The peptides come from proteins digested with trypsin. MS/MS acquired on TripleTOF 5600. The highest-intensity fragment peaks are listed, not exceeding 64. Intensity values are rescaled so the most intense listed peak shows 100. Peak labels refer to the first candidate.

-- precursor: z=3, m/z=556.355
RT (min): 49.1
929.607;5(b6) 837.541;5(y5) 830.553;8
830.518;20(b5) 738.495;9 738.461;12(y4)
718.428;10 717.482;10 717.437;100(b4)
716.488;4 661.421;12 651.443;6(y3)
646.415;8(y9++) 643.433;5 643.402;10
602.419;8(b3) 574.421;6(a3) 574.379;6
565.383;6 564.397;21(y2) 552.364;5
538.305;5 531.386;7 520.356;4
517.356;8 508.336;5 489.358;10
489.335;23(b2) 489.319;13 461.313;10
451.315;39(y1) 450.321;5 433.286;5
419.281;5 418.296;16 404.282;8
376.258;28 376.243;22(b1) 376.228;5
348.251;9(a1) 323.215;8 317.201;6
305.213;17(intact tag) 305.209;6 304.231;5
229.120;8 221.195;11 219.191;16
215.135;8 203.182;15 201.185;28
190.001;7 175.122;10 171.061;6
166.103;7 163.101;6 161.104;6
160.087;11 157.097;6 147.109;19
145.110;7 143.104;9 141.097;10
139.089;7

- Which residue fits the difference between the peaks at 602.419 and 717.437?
  The peaks are 115.018 apart, matching aspartate (D) with residue mass 115.027.

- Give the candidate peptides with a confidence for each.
  (+304.21)-ALIDIVSSLK(+304.21) [0.99]